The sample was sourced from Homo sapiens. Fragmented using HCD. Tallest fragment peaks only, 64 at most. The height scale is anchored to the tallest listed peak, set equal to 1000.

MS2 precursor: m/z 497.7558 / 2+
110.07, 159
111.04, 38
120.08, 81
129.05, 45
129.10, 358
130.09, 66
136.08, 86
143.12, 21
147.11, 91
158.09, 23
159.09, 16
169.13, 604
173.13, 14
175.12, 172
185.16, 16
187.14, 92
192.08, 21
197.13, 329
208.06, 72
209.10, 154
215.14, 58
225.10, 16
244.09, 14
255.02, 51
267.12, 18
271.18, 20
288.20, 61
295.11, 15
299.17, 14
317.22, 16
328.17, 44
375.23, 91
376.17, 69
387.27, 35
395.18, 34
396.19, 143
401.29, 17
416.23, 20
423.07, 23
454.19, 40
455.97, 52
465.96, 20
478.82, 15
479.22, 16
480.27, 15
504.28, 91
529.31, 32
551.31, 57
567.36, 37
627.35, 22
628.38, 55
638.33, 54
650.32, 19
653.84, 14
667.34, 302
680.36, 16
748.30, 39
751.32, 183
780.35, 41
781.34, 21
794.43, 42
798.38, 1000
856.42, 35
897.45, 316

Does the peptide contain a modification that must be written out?
No.

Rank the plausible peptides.
PVMYESLR (high)

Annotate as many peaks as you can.
m/z 136.08: imm Y
m/z 158.09: y1-NH3
m/z 169.13: a2
m/z 175.12: y1
m/z 197.13: b2
m/z 267.12: internal MY-CO
m/z 271.18: y2-NH3
m/z 288.20: y2
m/z 295.11: internal MY
m/z 328.17: b3
m/z 375.23: y3
m/z 504.28: y4
m/z 650.32: y5-NH3
m/z 667.34: y5
m/z 798.38: y6
m/z 897.45: y7

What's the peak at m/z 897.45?
The peak at m/z 897.45 comes from y7, that is, the last 7 residues (VMYESLR), charge 1+.

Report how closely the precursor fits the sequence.
A theoretical m/z of 497.7550 puts the error at +1.7 ppm.

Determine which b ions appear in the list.
b2 and b3.